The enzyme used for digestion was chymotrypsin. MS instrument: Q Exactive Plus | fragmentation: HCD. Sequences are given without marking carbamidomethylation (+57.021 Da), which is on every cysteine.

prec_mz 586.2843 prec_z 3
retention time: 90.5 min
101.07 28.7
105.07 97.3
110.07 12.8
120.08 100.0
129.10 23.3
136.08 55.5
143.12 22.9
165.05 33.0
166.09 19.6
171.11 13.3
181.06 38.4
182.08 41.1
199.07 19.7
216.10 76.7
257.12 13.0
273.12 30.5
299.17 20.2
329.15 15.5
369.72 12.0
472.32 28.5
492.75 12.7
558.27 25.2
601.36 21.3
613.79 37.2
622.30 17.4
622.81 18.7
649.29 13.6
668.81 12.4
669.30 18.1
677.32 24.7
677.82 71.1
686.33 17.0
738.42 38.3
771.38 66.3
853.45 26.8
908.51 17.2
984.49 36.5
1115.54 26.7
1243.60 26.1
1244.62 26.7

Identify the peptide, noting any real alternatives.
SQGLQQMMDHEARLL 99%

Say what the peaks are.
101.07: immonium Q | 110.07: immonium H | 143.12: int. GL-CO | 171.11: int. GL | 199.07: b2-NH3 | 216.10: b2 | 257.12: int. QQ | 273.12: b3 | 299.17: int. QGL | 369.72: y6++ | 472.32: y4 | 492.75: y8++ | 558.27: y9++ | 601.36: y5 | 613.79: y10-NH3++ | 622.30: y10++ | 622.81: y10++ isotope | 677.32: y11-H2O++ | 677.82: y11-NH3++ | 686.33: y11++ | 738.42: y6 | 771.38: y13++ | 853.45: y7 | 984.49: y8 | 1115.54: y9 | 1243.60: y10

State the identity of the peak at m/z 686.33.
Ion: y11++. m/z: 686.33. Corresponds to the last 11 residues (QQMMDHEARLL), charge 2+.